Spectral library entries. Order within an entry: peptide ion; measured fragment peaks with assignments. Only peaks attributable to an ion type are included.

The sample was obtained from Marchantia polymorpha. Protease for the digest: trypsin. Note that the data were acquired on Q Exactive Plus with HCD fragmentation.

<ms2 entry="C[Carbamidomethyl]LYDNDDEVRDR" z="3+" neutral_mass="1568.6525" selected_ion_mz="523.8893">
<mass>133.043 136.075 175.119 246.126 273.159 274.121 337.683 395.195 501.216 509.729 517.884 567.242 640.258 648.774 705.315</mass>
<rel_int>21 31 29 87 7 12 12 15 6 40 6 33 6 100 11</rel_int>
<ion>"a(1)+" "Y immonium" "y(1)+" "a(2)+" "y(4)++" "b(2)+" "y(5)++" "y(6)++" "y(8)-NH3++" "y(8)++" "prec-H2O+++" "y(9)++" "y(10)-NH3++" "y(10)++" "y(11)++"</ion>
</ms2>
Conf.: almost certain, 99%

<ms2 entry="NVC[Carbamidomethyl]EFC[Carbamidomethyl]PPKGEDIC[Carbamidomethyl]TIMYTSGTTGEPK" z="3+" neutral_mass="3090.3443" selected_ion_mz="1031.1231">
<mass>129.102 133.042 136.075 147.113 186.123 214.118 244.165 290.080 323.207 374.148 430.226 437.147 503.189 650.252 689.344 717.293 773.827 776.376 810.289 877.423 895.366 904.371 980.435 1040.488 1141.541 1171.526 1284.611 1385.665</mass>
<rel_int>16 28 18 18 49 27 68 20 14 23 14 17 17 19 44 21 14 44 28 69 15 16 16 81 42 100 19 18</rel_int>
<ion>"y(1)-H2O+" "C(cam) immonium" "Y immonium" "y(1)+" "a(2)+" "b(2)+" "y(2)+" "int. C[Carbamidomethyl]E" "int. PPK" "b(3)+" "y(4)+" "int. C[Carbamidomethyl]EF" "b(4)+" "b(5)+" "y(7)+" "b(12)++" "b(13)++" "y(8)+" "b(6)+" "y(9)+" "b(15)-H2O++" "b(15)++" "y(18)++" "y(10)+" "y(21)++" "y(11)+" "y(12)+" "y(13)+"</ion>
</ms2>
Conf.: almost certain, 99%

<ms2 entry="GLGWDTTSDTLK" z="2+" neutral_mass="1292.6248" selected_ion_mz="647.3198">
<mass>129.102 130.086 143.118 147.112 159.091 171.112 187.143 215.138 216.113 228.134 244.107 260.196 359.133 361.243 386.217 414.215 476.269 525.244 563.302 638.312 664.349 765.397 862.415 880.423 1066.507 1105.511 1123.524</mass>
<rel_int>7 7 86 17 57 31 5 4 35 16 34 6 7 11 19 5 6 6 16 21 20 43 13 100 15 5 53</rel_int>
<ion>"y(1)-H2O+" "y(1)-NH3+" "a(2)+" "y(1)+" "W immonium" "b(2)+" "int. TL-CO" "int. TL" "int. GW-CO" "b(3)+" "int. GW" "y(2)+" "int. GWD" "y(3)+" "a(4)+" "b(4)+" "y(4)+" "y(9)-NH3++" "y(5)+" "prec-H2O++" "y(6)+" "y(7)+" "y(8)-H2O+" "y(8)+" "y(9)+" "y(10)-H2O+" "y(10)+"</ion>
</ms2>
Conf.: almost certain, 99%